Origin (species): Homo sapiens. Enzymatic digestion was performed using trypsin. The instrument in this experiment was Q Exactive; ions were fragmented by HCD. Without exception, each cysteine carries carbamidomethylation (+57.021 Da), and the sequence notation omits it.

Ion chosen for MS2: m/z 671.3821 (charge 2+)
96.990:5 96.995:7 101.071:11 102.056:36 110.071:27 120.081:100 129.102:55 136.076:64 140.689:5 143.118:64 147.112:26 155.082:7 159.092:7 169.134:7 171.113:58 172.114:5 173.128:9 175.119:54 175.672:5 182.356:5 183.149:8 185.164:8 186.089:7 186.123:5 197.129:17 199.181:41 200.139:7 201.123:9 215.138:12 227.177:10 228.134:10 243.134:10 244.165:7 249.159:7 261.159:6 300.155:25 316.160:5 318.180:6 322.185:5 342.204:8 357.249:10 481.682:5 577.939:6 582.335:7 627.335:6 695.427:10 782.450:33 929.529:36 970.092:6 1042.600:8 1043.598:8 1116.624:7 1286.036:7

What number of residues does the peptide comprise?
Residue count: 11.

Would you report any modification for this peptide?
Nope.

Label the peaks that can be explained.
175.119	y1
322.185	y2
582.335	y4
695.427	y5
782.450	y6
929.529	y7
1042.600	y8
171.113	b2
300.155	b3
143.118	a2
173.128	internal-SL-28
201.123	internal-SL
215.138	internal-LE-28
243.134	internal-LE
261.159	internal-LF
102.056	immonium E
120.081	immonium F
172.114	b2+i
1043.598	y8+i

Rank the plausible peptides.
* GLELFSLFLFR: high, 99%

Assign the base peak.
m/z 120.081 represents immonium F, namely the immonium ion of phenylalanine.

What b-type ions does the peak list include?
b2 and b3.

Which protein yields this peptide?
Ribonuclease 3 (DROSHA, Q9NRR4), residues 644 to 654.

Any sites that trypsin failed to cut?
No missed cleavages.